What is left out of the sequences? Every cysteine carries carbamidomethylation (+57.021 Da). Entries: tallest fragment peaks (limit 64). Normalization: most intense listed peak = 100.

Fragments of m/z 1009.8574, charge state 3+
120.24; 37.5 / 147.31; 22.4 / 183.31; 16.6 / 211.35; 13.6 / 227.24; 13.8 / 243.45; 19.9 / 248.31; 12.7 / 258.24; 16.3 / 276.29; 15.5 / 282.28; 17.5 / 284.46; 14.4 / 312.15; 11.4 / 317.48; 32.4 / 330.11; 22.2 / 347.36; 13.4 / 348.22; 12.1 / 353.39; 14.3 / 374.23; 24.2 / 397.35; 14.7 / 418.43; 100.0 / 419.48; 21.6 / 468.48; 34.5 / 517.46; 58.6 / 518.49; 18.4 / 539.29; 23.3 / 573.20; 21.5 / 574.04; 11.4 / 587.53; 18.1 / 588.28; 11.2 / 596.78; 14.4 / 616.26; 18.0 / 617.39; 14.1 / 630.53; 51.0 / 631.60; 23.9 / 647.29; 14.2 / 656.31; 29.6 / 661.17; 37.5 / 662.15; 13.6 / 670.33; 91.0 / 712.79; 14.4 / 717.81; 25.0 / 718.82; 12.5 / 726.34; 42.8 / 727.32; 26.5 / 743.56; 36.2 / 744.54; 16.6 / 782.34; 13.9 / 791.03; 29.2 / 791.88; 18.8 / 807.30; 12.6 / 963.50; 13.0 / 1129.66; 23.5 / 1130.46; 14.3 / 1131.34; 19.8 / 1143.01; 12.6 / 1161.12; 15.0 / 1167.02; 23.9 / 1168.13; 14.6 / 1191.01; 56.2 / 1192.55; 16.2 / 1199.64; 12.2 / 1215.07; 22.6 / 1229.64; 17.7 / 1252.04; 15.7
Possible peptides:
1) QFAPIHAEAPEFIEMSVEQEILVTGIK via the M+1 peak, 75%
2) QFAPIHAEAPEFIEMSVEQ(+0.98)EILVTGIK, 10%
Protein's organism: Mus musculus; Precursor neutral mass: 3026.550 Da (M+1 peak)
Assignments (first sequence): [(120.24, "imm F"), (147.31, "y1"), (248.31, "a2"), (258.24, "b2-H2O"), (276.29, "b2"), (317.48, "y3"), (347.36, "b3"), (418.43, "y4"), (419.48, "y4 13C"), (517.46, "y5"), (518.49, "y5 13C"), (630.53, "y6"), (631.60, "y6 13C"), (670.33, "b12++"), (726.34, "b13++"), (743.56, "y7"), (744.54, "y7 13C"), (791.03, "b14++"), (1129.66, "y10"), (1143.01, "b20++")]

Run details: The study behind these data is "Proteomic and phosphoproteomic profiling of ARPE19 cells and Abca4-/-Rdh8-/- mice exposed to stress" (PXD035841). The study's record names Homo sapiens and Mus musculus. Sample details: genotype: Abca4-/-Rdh8-/- double knockout; material: retina. Digestion: trypsin. Run on Orbitrap Fusion Lumos, fragmented with HCD. Fragment masses are of low resolution, good to about 0.5 m/z.